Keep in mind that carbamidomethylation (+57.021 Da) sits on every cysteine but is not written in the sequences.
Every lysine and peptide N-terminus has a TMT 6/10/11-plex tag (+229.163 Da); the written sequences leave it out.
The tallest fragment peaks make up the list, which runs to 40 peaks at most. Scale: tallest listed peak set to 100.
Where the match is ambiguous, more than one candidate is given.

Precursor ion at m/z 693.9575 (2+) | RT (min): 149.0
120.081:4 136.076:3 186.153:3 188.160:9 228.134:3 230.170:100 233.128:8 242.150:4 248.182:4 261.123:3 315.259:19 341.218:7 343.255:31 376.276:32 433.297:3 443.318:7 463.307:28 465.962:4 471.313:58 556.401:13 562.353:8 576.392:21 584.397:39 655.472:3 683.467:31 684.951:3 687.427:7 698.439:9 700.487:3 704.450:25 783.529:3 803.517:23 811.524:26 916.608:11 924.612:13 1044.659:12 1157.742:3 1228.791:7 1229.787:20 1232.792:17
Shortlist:
  LQLVQLSK (confidence 99%)
Mods: only the fixed ones; Molecular formula: C58[13C]8H117N13[15N]2O16; Calculated monoisotopic mass: 1385.9012 Da; Mass error: -0.5 ppm; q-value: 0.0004
Fragment matches: 376.276 -> y1, 463.307 -> y2, 576.392 -> y3, 704.450 -> y4, 803.517 -> y5, 916.608 -> y6, 1044.659 -> y7, 343.255 -> b1, 471.313 -> b2, 584.397 -> b3, 683.467 -> b4, 811.524 -> b5, 924.612 -> b6, 687.427 -> y4-NH3, 315.259 -> a1, 443.318 -> a2, 556.401 -> a3, 655.472 -> a4, 783.529 -> a5, 684.951 -> precursor-H2O 2+, 228.134 -> internal VQ, 242.150 -> internal QL, 341.218 -> internal QLV, 230.170 -> tag ion

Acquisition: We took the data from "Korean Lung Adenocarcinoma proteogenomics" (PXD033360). The sample was prepared from Homo sapiens. Sample details: material: lung tissue; clinical group: never-smoker lung adenocarcinoma without EGFR or ALK alteration; extract: tryptic peptides, high-pH reversed-phase fraction, global proteome; fraction: 5. enzyme=trypsin. Instrument: Q Exactive; fragmentation: HCD.